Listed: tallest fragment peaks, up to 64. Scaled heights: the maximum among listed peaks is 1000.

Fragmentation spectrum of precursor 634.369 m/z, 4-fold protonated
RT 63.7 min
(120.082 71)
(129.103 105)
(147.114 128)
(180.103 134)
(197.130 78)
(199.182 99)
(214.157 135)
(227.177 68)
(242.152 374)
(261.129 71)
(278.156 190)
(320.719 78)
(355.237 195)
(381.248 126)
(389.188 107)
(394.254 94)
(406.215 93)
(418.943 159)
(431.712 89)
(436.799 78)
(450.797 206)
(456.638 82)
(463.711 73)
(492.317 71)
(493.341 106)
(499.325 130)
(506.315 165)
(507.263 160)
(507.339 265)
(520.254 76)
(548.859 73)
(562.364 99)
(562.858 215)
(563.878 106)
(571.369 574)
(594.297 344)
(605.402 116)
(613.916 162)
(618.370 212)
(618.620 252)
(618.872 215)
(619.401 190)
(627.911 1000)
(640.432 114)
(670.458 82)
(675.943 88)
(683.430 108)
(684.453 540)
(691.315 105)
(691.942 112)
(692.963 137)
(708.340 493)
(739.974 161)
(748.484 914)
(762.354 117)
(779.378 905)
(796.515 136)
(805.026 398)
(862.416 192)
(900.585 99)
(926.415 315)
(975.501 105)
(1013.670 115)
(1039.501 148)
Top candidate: RKGLGKFLIQILQLM(+15.99)ANSTQMK
Confidence: very high, 99%
Mods: oxidation on M15
Elemental formula: C112H196N32O30S2
Calculated monoisotopic mass: 2533.4237 Da
From protein: N-alpha-acetyltransferase 40 (NAA40, Q86UY6)
Precursor neutral mass: 2533.447 Da
Order taken from the database: R1-K6
Matched peaks:
(120.082 71) imm(F)
(129.103 105) y1-H2O
(147.114 128) y1
(180.103 134) unknown
(197.130 78) unknown
(199.182 99) LI-CO internal
(214.157 135) IQ-CO internal
(227.177 68) LI internal
(242.152 374) IQ internal
(261.129 71) y2-NH3
(278.156 190) y2
(320.719 78) b6++
(355.237 195) LIQ internal
(381.248 126) b10+++
(389.188 107) y3-NH3
(394.254 94) b7++
(406.215 93) y3
(418.943 159) b11+++
(431.712 89) y8-CH4SO++
(436.799 78) unknown
(450.797 206) b8++
(456.638 82) b12+++
(463.711 73) y8++
(492.317 71) unknown
(493.341 106) unknown
(499.325 130) b13+++
(506.315 165) unknown
(507.263 160) y4
(507.339 265) b9++
(520.254 76) y9++
(548.859 73) unknown
(562.364 99) b10-H2O++
(562.858 215) b10-NH3++
(563.878 106) unknown
(571.369 574) b10++
(594.297 344) y5
(605.402 116) unknown
(613.916 162) unknown
(618.370 212) p-CH4SO++++
(618.620 252) p-CH4SO++++ isotope
(618.872 215) p-CH4SO++++ 2nd isotope
(619.401 190) b11-NH3++
(627.911 1000) b11++
(640.432 114) b6
(670.458 82) unknown
(675.943 88) b12-NH3++
(683.430 108) unknown
(684.453 540) b12++
(691.315 105) y6-NH3
(691.942 112) unknown
(692.963 137) unknown
(708.340 493) y6
(739.974 161) b13-NH3++
(748.484 914) b13++
(762.354 117) y7-NH3
(779.378 905) y7
(796.515 136) b14-NH3++
(805.026 398) b14++
(862.416 192) y8-CH4SO
(900.585 99) b8
(926.415 315) y8
(975.501 105) y9-CH4SO
(1013.670 115) b9
(1039.501 148) y9

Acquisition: Species: Homo sapiens. The protease here was trypsin. Fragmentation was carried out by HCD.